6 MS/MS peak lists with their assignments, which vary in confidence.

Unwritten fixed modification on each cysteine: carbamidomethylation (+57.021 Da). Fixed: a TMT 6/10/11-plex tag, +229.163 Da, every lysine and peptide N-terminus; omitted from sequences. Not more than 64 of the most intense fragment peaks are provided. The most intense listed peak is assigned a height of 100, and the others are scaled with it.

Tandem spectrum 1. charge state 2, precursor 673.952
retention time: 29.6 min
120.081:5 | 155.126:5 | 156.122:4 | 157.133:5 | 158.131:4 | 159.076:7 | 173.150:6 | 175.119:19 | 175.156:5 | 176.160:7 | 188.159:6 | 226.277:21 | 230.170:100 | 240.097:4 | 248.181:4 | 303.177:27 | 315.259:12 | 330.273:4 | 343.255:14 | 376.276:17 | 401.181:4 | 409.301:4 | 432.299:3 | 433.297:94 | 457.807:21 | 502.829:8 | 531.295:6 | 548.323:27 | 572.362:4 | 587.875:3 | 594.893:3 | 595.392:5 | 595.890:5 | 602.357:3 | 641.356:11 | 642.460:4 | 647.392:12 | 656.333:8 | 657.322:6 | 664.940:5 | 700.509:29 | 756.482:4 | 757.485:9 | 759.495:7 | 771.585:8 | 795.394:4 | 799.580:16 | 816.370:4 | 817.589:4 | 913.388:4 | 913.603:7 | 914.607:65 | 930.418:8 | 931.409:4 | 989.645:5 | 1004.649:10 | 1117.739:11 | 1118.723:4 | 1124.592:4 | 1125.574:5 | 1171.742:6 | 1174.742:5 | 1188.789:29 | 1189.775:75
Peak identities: 175.119 y1 +R; 548.323 y4 +YLP; 647.392 y5 +V; 1004.649 y6 +K; 502.829 y6^2+; 343.255 b1 +I; 700.509 b2 +K; 799.580 b3 +V; 531.295 y4-NH3; 315.259 a1; 771.585 a3; 664.940 prec-H2O^2+; 230.170 intact tag
Best match: IKVYLPR (prob. 0.30) / anything else (prob. 0.70)

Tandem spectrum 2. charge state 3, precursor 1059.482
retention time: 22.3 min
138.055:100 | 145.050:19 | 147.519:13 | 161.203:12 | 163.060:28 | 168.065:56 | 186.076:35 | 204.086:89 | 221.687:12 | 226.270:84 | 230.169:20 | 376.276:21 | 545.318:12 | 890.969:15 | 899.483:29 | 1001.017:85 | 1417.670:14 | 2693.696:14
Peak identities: -
Best match: no peptide assigned

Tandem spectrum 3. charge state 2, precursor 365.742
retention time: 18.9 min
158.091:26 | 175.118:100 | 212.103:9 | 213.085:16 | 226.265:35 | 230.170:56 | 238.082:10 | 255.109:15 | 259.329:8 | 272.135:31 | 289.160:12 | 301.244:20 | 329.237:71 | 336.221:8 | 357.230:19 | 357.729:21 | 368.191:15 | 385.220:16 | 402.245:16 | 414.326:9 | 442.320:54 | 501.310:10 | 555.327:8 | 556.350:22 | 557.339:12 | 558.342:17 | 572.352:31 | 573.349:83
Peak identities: -
Best match: unidentified

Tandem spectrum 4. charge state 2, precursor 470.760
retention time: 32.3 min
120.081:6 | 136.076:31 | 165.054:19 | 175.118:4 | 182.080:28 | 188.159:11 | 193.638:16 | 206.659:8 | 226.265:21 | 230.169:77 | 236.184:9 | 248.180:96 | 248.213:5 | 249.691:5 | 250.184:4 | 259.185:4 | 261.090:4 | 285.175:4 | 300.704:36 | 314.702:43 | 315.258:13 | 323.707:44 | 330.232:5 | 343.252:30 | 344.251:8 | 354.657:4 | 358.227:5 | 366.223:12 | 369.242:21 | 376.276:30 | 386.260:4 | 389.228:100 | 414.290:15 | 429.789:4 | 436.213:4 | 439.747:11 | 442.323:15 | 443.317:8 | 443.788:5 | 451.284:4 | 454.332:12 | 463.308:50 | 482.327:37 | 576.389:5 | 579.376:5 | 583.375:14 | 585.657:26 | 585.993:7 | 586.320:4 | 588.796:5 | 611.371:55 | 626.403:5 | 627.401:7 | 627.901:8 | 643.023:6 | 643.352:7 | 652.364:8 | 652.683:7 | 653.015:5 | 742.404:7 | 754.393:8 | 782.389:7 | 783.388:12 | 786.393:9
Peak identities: -
Best match: unidentified

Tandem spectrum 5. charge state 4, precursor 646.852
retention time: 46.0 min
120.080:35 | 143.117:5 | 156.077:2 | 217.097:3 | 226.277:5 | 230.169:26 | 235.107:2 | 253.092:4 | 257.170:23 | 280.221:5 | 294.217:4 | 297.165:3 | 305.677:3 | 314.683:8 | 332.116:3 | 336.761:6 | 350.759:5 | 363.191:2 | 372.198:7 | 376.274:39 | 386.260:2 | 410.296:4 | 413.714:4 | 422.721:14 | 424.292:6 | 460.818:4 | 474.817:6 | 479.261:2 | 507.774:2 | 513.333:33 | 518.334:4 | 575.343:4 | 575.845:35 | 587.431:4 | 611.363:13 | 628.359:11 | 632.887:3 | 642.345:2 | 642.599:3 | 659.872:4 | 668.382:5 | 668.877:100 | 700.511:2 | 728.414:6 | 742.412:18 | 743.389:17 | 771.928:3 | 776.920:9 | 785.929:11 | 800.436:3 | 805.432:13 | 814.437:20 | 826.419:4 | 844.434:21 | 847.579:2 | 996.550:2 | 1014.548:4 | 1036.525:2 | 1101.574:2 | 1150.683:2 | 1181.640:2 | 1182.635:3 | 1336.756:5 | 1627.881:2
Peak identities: -
Best match: unknown

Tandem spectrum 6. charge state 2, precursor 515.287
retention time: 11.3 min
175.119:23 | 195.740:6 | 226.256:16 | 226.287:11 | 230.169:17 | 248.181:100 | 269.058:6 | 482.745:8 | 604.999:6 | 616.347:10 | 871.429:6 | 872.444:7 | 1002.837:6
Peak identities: -
Best match: no peptide assigned

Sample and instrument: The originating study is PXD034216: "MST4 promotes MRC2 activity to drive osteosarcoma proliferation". The sample derives from Homo sapiens. Sample conditions: strain: SaOS-2; material: osteosarcoma cells; tmt mix: MST4 overexpression and empty vector control, three replicates each. Proteolysis: trypsin. Data were collected with HCD fragmentation on Orbitrap Fusion.